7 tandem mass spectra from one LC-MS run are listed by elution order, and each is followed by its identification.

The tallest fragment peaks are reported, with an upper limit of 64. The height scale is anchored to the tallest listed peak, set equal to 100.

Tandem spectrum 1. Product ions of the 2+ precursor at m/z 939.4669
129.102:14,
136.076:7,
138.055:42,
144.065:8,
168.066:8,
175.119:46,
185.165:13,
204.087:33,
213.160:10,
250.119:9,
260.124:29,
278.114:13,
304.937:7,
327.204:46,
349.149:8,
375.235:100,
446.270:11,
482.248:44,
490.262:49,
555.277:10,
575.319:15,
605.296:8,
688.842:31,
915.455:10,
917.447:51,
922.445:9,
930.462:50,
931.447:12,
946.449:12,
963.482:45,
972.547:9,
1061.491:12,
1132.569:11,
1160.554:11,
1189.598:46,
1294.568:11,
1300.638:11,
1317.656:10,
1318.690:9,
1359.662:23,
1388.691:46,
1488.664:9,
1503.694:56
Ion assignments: 175.119 y1, 375.235 y3, 490.262 y4, 605.296 y5, 963.482 y8, 482.248 y8^2, 688.842 y12^2, 260.124 b3, 915.455 b9, 1388.691 b13, 1503.694 b14, 946.449 y8-NH3, 1061.491 y9-NH3, 1160.554 y10-NH3, 1359.662 y12-NH3, 555.277 b6-H2O, 930.462 parent-H2O^2
Candidates, best first: {"TGTIEAQVDTTRDDISR": "highly likely"}

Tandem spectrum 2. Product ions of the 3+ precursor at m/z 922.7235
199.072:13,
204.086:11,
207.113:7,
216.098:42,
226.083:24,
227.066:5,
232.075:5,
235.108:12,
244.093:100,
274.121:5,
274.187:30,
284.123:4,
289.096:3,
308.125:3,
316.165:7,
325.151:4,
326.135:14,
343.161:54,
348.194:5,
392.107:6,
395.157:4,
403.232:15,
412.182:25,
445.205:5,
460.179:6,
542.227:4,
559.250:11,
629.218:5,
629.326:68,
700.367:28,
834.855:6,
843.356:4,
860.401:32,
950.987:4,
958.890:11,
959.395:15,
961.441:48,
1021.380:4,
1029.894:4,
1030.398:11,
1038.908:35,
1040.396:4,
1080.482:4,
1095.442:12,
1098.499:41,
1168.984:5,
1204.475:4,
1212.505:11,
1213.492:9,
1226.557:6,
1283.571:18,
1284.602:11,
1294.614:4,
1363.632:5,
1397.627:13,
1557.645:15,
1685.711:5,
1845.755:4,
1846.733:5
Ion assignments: 274.187 y2, 403.232 y3, 629.326 y5, 700.367 y6, 860.401 y7, 961.441 y8, 1098.499 y9, 1226.557 y10, 1283.571 y11, 1397.627 y12, 1557.645 y13, 1685.711 y14, 843.356 y14^2, 1845.755 y15, 958.890 y16^2, 1038.908 y17^2, 1095.442 y18^2, 1168.984 y19^2, 1212.505 y20^2, 244.093 b2, 343.161 b3, 1080.482 y9-H2O, 834.855 y14-NH3^2, 1029.894 y17-H2O^2, 1030.398 y17-NH3^2, 226.083 b2-H2O, 227.066 b2-NH3, 325.151 b3-H2O, 326.135 b3-NH3, 412.182 b4-H2O, 559.250 b5-H2O, 216.098 a2, 207.113 int. SF-CO, 232.075 int. C[+57.0215]A, 235.108 int. SF, 274.121 int. IC[+57.0215], 289.096 int. C[+57.0215]Q, 348.194 int. SFI, 392.107 int. C[+57.0215]AC[+57.0215], 959.395 y16^2+i
Candidates, best first: {"NEVSFIC[+57.0215]AC[+57.0215]QC[+57.0215]NGQHTC[+57.0215]APEEVR": "almost certain"}

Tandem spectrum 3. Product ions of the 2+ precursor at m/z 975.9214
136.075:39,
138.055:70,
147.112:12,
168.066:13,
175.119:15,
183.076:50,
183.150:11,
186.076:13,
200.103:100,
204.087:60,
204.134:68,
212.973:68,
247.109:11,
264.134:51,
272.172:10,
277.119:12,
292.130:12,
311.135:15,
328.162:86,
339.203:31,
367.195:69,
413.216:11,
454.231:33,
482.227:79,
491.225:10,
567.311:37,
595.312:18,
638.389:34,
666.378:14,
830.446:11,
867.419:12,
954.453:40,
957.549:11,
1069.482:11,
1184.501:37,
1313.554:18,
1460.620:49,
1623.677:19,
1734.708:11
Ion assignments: 147.112 y1, 204.134 y2, 367.195 y3, 482.227 y4, 595.312 y5, 867.419 y8, 954.453 y9, 1069.482 y10, 1184.501 y11, 1313.554 y12, 1460.620 y13, 1623.677 y14, 200.103 b2, 328.162 b3, 491.225 b4, 1734.708 y15-NH3, 183.076 b2-NH3, 311.135 b3-NH3, 264.134 int. QY-CO, 277.119 int. FE, 292.130 int. QY, 136.075 immonium Y
Candidates, best first: {"AQQYFEDDSGSQIDYGK": "almost certain"}

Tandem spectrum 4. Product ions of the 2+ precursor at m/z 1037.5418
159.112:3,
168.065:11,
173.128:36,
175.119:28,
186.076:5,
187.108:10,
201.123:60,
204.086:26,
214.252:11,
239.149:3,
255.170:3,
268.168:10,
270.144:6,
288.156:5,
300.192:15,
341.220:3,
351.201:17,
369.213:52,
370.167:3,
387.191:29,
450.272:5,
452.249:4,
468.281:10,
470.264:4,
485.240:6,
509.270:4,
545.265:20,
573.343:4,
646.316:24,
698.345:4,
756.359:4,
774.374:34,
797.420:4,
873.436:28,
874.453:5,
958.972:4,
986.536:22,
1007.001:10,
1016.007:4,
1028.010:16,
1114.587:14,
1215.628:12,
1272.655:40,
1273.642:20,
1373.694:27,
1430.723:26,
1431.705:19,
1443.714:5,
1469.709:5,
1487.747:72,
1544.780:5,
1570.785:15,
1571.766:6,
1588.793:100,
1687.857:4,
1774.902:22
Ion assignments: 175.119 y1, 545.265 y5, 646.316 y6, 774.374 y7, 873.436 y8, 986.536 y9, 1114.587 y10, 1215.628 y11, 1272.655 y12, 1373.694 y13, 1430.723 y14, 1487.747 y15, 1588.793 y16, 1774.902 y18, 201.123 b2, 300.192 b3, 370.167 y3-NH3, 756.359 y7-H2O, 1570.785 y16-H2O, 1571.766 y16-NH3, 369.213 b4-H2O, 468.281 b5-H2O, 173.128 a2, 159.112 int. VS-CO, 187.108 int. VS, 270.144 int. SVT-H2O, 288.156 int. SVT, 341.220 int. QLV
Candidates, best first: {"TVVSVTGGTGTQLVQTGTPDR": "almost certain"}

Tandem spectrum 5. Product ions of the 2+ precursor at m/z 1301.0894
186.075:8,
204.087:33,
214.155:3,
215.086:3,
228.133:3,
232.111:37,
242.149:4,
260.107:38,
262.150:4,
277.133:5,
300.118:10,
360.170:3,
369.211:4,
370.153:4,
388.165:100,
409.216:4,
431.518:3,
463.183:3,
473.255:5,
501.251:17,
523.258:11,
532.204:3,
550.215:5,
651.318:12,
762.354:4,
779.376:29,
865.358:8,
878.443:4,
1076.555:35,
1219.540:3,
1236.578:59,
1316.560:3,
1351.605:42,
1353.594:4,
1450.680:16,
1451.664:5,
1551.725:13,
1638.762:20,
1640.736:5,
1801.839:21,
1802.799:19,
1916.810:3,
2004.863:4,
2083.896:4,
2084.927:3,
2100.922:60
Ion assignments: 262.150 y2, 409.216 y3, 523.258 y4, 651.318 y5, 779.376 y6, 878.443 y7, 1076.555 y9, 1236.578 y10, 1351.605 y11, 1450.680 y12, 1551.725 y13, 1638.762 y14, 1801.839 y15, 1916.810 y16, 2100.922 y18, 260.107 b2, 388.165 b3, 501.251 b4, 762.354 y6-NH3, 1219.540 y10-NH3, 2083.896 y18-NH3, 370.153 b3-H2O, 232.111 a2, 360.170 a3, 473.255 a4, 214.155 int. QL-CO, 228.133 int. VQ, 242.149 int. QL, 300.118 int. PSD, 463.183 int. PSDY, 550.215 int. PSDYS
Candidates, best first: {"C[+57.0215]VQLPSDYSTVDC[+57.0215]PTVQQNFSR": "almost certain"}

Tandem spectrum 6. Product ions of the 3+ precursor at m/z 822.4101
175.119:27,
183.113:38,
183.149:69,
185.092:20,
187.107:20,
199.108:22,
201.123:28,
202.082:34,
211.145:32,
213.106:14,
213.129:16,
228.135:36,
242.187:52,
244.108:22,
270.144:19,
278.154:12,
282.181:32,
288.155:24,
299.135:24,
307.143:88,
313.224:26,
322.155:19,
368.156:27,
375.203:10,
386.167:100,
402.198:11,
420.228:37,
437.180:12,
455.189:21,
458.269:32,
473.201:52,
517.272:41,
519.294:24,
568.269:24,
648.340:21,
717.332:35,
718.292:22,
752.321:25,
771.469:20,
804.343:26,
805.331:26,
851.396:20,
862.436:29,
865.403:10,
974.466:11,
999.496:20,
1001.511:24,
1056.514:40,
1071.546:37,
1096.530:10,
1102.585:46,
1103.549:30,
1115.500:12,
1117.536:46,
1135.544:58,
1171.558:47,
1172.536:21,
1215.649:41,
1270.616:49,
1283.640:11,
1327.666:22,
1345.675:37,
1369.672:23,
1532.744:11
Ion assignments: 307.143 y2, 420.228 y3, 519.294 y4, 648.340 y5, 862.436 y7, 999.496 y8, 1056.514 y9, 1270.616 y11, 1369.672 y12, 1532.744 y13, 242.187 b2, 313.224 b3, 851.396 b15-NH3^2
Candidates, best first: {"LKAFGWETYVVDGHDVEVLC[+57.0215]K": "almost certain"}

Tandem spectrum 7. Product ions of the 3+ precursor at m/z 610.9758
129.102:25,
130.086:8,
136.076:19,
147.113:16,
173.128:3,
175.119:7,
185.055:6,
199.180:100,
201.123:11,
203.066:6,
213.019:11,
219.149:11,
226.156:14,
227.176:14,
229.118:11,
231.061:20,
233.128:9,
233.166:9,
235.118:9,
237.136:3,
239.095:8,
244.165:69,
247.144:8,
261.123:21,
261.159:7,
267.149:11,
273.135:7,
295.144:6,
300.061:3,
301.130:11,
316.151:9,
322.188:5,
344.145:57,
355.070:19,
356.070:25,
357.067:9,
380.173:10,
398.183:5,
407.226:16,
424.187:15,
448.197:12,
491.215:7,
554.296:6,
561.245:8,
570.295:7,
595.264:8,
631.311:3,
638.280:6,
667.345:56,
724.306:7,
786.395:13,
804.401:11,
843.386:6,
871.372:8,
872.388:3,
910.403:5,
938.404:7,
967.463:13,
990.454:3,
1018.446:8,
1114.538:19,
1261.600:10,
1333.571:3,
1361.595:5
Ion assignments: 147.113 y1, 244.165 y2, 407.226 y3, 570.295 y4, 667.345 y5, 804.401 y6, 967.463 y7, 1114.538 y8, 1261.600 y9, 227.176 b2, 631.311 b10^2, 129.102 y1-H2O, 130.086 y1-NH3, 226.156 y2-H2O, 199.180 a2, 201.123 int. ID-CO, 203.066 int. DD-CO, 229.118 int. ID, 231.061 int. DD, 233.128 int. PY-CO, 233.166 int. LF-CO, 235.118 int. HP, 261.123 int. PY, 261.159 int. LF, 267.149 int. FF-CO, 273.135 int. YH-CO, 295.144 int. FF, 301.130 int. YH, 344.145 int. IDD, 398.183 int. YHP, 424.187 int. PYY, 448.197 int. FYH, 491.215 int. DDLF, 561.245 int. YHPY, 595.264 int. FFYH, 136.076 immonium Y
Candidates, best first: {"LIDDLFFYHPYYPK": "almost certain"}

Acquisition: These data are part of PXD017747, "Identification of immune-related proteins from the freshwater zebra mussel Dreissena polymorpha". The sample was taken from Dreissena polymorpha. The protease here was trypsin. Instrument of acquisition: Q Exactive HF.